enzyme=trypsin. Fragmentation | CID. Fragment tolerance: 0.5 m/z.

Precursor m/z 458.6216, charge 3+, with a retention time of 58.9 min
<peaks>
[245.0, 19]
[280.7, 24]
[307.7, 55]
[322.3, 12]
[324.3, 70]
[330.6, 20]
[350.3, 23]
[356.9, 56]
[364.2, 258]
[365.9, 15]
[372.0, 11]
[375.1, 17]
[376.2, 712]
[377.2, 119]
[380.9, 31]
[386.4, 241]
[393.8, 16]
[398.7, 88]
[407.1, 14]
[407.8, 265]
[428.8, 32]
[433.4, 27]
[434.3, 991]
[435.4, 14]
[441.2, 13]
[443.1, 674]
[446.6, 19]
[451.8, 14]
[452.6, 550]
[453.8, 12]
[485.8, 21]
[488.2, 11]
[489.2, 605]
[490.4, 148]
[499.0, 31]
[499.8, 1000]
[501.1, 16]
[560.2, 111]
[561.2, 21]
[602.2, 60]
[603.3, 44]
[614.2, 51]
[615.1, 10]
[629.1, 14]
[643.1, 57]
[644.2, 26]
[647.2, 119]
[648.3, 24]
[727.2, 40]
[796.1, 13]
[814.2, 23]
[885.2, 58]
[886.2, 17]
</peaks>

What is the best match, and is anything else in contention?
[TMT6plex]-QQQLSALK[TMT6plex] (confidence 99%)

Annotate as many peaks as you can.
280.7: y3++, 324.3: y4++, 364.2: b4++, 376.2: y1+, 377.2: y1+ 13C, 380.9: y5++, 398.7: b5-H2O++, 407.8: b5++, 434.3: b6-H2O++, 443.1: b6++, 452.6: precursor-H2O+++, 489.2: y2+, 490.4: y2+ 13C, 499.8: b7++, 560.2: y3+, 561.2: y3+ 13C, 614.2: b3+, 615.1: b3+ 13C, 647.2: y4+, 648.3: y4+ 13C, 727.2: b4+, 814.2: b5+

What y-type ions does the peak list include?
y1, y2, y3, y4 and y5.